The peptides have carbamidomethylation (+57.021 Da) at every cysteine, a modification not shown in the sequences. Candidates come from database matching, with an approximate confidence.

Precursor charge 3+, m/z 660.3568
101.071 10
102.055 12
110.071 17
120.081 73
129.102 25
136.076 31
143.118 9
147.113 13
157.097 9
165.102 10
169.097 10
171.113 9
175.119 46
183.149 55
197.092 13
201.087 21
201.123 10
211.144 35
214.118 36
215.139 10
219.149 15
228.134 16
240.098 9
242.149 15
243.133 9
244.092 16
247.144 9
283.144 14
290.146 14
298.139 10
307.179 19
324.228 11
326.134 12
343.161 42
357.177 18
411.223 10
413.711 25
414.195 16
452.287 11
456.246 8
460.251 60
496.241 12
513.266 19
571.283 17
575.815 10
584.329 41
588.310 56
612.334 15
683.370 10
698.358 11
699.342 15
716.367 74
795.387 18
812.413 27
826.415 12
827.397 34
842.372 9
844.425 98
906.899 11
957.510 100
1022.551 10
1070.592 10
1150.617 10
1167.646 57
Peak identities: 175.119 [y(1)]; 290.146 [y(2)]; 460.251 [y(4)]; 588.310 [y(5)]; 716.367 [y(6)]; 844.425 [y(7)]; 957.510 [y(8)]; 1070.592 [y(9)]; 1167.646 [y(10)]; 584.329 [y(10)²⁺]; 214.118 [b(2)]; 343.161 [b(3)]; 456.246 [b(4)]; 513.266 [b(5)]; 612.334 [b(6)]; 683.370 [b(7)]; 812.413 [b(8)]; 1022.551 [b(10)]; 571.283 [y(5)-NH3]; 698.358 [y(6)-H2O]; 699.342 [y(6)-NH3]; 826.415 [y(7)-H2O]; 827.397 [y(7)-NH3]; 413.711 [y(7)-H2O²⁺]; 1150.617 [y(10)-NH3]; 575.815 [y(10)-NH3²⁺]; 197.092 [b(2)-NH3]; 326.134 [b(3)-NH3]; 496.241 [b(5)-NH3]; 795.387 [b(8)-NH3]; 129.102 [internal-GV-CO]; 143.118 [internal-LG-CO]; 157.097 [internal-GV]; 171.113 [internal-LG]; 183.149 [internal-PI-CO]; 201.087 [internal-AE]; 211.144 [internal-PI]; 215.139 [internal-EL-CO]; 228.134 [internal-GVA]; 242.149 [internal-IQ]; 243.133 [internal-EL]; 244.092 [internal-NE]; 298.139 [internal-AEP]; 324.228 [internal-PII]; 357.177 [internal-NEL]; 411.223 [internal-AEPI]; 414.195 [internal-NELG]; 452.287 [internal-PIIQ]; 101.071 [Q immonium]; 102.055 [E immonium]
Putative peptide: VNELGVAEPIIQQQGLDR
Confidence in the match: almost certain
Runners-up: none
Mods: none; Theoretical neutral mass: 1978.0484 Da; Precursor error: +0.1 ppm; Explained intensity: 83%; Bond coverage: 15 of 17; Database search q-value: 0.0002; Neutral mass: 1978.049 Da

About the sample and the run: Recorded for this sample: organism: microbial mat metagenome (Epsilon- and Gammaproteobacteria); material: filamentous microbial biofilm; setting: shallow-water marine gas vent, about 3 m depth; extract: total protein, Laemmli buffer and urea, in-gel trypsin digest; method: label-free nanoLC-MS/MS, C18, Q Exactive HF, data-dependent acquisition. Cleaved with trypsin.